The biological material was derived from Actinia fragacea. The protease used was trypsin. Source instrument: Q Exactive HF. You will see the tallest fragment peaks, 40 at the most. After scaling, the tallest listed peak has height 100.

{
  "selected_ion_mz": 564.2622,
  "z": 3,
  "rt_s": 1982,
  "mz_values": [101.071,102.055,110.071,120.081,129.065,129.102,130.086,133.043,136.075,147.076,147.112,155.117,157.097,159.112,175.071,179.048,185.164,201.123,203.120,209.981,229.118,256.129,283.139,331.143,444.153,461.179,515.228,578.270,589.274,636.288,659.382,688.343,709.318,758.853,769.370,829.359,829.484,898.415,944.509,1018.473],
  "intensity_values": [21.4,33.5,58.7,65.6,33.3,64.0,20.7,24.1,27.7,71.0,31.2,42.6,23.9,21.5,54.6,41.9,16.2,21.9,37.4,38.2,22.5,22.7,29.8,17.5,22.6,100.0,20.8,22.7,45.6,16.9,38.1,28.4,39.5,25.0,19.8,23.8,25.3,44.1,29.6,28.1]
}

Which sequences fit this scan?
SSVFDHGC(cam)IVKPGQC(cam) [0.99]

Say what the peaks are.
imm(Q) 101.07 | imm(H) 110.07 | imm(F) 120.08 | imm(C(cam)) 133.04 | a2 147.08 | b2 175.07 | y1 179.05 | b3-H2O 256.13 | int PGQ 283.14 | int GC(cam)I 331.14 | y4-NH3 444.15 | y4 461.18 | y10^2 578.27 | y5 589.27 | y6 688.34 | y12^2 709.32 | y13^2 758.85 | y9 1018.47

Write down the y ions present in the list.
y1, y4, y5, y6, y9, y10, y12 and y13.

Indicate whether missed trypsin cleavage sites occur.
Missed cleavages: none.

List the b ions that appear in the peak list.
b2.

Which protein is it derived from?
Uncharacterized protein LOC116290938 (LOC116290938, A0A6P8HMQ5, Actinia tenebrosa), residues 34 to 48; it is shared, with other genes numbering 1.